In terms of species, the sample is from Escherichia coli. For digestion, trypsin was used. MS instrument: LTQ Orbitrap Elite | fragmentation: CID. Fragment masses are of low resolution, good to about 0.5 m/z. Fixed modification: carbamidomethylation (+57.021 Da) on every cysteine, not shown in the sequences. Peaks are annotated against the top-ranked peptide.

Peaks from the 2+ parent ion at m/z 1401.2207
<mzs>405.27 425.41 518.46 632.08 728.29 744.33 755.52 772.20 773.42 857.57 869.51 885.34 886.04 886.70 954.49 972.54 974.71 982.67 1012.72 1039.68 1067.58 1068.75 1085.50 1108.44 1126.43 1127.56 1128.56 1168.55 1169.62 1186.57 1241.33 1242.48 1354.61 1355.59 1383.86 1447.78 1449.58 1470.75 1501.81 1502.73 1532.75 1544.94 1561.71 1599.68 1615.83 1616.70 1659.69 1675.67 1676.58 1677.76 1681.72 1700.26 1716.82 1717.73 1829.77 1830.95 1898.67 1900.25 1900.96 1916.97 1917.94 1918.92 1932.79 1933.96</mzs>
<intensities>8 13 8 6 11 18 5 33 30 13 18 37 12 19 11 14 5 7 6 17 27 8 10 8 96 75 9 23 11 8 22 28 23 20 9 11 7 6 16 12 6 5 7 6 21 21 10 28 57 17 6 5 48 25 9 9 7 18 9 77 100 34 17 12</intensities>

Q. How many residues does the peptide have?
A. Length: 25 residues.

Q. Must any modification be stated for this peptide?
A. Yes. Modification list: cyclisation to pyroglutamate on the N-terminus.

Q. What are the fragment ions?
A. y(3) = 405.27, y(4) = 518.46, a(7) = 744.33, b(7)-NH3 = 755.52, b(7) = 772.20, a(8) = 857.57, y(7) = 869.51, b(8) = 885.34, b(9)-H2O = 954.49, b(9) = 972.54, y(8) = 982.67, y(9) or b(19)-H2O++ = 1039.68, b(10)-H2O = 1067.58, b(10)-H2O isotope = 1068.75, b(10) = 1085.50, y(10)-H2O = 1108.44, y(10) = 1126.43, y(10) isotope = 1127.56, b(11)-H2O = 1168.55, b(11) = 1186.57, y(12) = 1354.61, y(12) isotope = 1355.59, b(13) = 1447.78, y(13) = 1501.81, y(13) isotope = 1502.73, a(14) = 1532.75, y(14) = 1615.83, y(14) isotope = 1616.70, b(15) = 1675.67, y(15) = 1716.82, y(15) isotope = 1717.73, y(16) = 1829.77, y(16) isotope = 1830.95, y(17) = 1916.97, y(17) isotope = 1917.94, b(18) = 1932.79, b(18) isotope = 1933.96

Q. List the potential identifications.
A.
  (pyro)-QVPQAQHISLTNFLDSGLYTSLTER	almost certain, 99%

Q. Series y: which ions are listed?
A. y3, y4, y7, y8, y10, y12, y13, y14, y15, y16 and y17.